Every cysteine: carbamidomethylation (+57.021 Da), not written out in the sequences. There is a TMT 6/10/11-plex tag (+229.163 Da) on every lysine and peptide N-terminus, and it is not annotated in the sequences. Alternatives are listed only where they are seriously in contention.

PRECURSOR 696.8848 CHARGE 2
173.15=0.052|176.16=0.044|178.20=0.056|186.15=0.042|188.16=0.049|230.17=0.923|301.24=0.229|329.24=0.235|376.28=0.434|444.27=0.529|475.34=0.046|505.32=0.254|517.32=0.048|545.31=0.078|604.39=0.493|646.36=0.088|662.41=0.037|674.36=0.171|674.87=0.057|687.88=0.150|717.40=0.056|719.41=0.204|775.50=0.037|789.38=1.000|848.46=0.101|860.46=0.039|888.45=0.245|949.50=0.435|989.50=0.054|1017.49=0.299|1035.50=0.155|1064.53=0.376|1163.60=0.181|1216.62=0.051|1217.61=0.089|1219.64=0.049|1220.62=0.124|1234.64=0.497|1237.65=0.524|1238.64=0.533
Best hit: VDTEDVEK
Probability: 99%
Modifications: only the fixed ones
Molecular formula: C54[13C]8H103N11[15N]2O22
Monoisotopic mass: 1391.7550 Da
Mass error: +0.1 ppm
Intensity explained: 70%
Cleavages seen: 7 of 7
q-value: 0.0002
Matched peaks:
intact tag: 230.17
a1: 301.24
b1: 329.24
y1: 376.28
b2: 444.27
y2: 505.32
a3: 517.32
b3: 545.31
y3: 604.39
a4: 646.36
b4: 674.36
p-H2O++: 687.88
y4: 719.41
b5: 789.38
y5: 848.46
a6: 860.46
b6: 888.45
y6: 949.50
a7: 989.50
b7: 1017.49
y7: 1064.53

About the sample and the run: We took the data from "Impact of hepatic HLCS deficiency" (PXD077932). Origin (species): Mus musculus. Sample conditions: run type: fraction series; material: liver; genotype: Hlcs floxed; time: 24 h fasted; tmt mix: eGFP-injected control and iCre-injected Hlcs liver knockout; fraction: 12. Proteins were digested with trypsin. Data were collected with HCD fragmentation on Orbitrap Fusion Lumos.